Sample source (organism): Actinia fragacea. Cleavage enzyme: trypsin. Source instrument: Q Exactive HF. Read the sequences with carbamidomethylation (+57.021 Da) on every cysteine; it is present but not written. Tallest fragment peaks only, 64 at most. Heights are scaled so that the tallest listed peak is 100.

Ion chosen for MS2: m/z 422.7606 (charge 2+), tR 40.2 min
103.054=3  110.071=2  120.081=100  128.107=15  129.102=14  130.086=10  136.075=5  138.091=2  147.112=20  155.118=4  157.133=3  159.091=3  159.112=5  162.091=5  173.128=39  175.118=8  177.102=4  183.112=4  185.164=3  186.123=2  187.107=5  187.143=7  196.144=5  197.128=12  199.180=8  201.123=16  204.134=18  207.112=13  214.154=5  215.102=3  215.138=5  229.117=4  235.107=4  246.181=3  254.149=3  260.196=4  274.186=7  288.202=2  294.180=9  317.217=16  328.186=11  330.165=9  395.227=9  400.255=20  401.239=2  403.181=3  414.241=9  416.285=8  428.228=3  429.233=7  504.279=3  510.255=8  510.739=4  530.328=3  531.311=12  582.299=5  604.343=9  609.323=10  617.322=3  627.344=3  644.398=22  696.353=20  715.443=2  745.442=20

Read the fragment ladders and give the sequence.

The precursor has m/z 422.7606 and charge 2+, which gives a neutral mass of 843.507 Da.

Reading the y ions from the C-terminus, with water plus a proton (19.018) as the start:
y1 147.112: +128.094 = K
y2 204.134: +57.022 = G
y3 317.217: +113.083 = L/I
y4 416.285: +99.068 = V
y5 531.311: +115.026 = D
y6 644.398: +113.087 = L/I
y7 745.442: +101.044 = T
MH+ - last y ion: 99.07 = V

Take a proton (1.007) as the start and read the b series from the N-terminus:
b2 201.123: +200.116 = a mass that would fit L/I + S, or T + V
b4 429.233: +228.110 = a mass that would fit D + L/I, or E + V, or M + P

matched_peptide = VTLDVIGK; calculated_mass = 843.507 Da. The steps do not tell L from I, so the letters chosen there are not shown by the ladders.

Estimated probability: 99%
Peak assignments: 129.102 is y1-18; 130.086 is y1-17; 147.112 is y1; 173.128 is a2; 183.112 is b2-18; 186.123 is y2-18; 187.107 is y2-17; 201.123 is b2; 204.134 is y2; 317.217 is y3; 328.186 is int LDV; 330.165 is int TLD; 401.239 is a4; 416.285 is y4; 429.233 is b4; 531.311 is y5; 644.398 is y6; 745.442 is y7
Likely also present: FSVDTFK [z=2] - 235.107 is b2; 294.180 is y2; 395.227 is y3; 510.255 is y4; 609.323 is y5; 696.353 is y6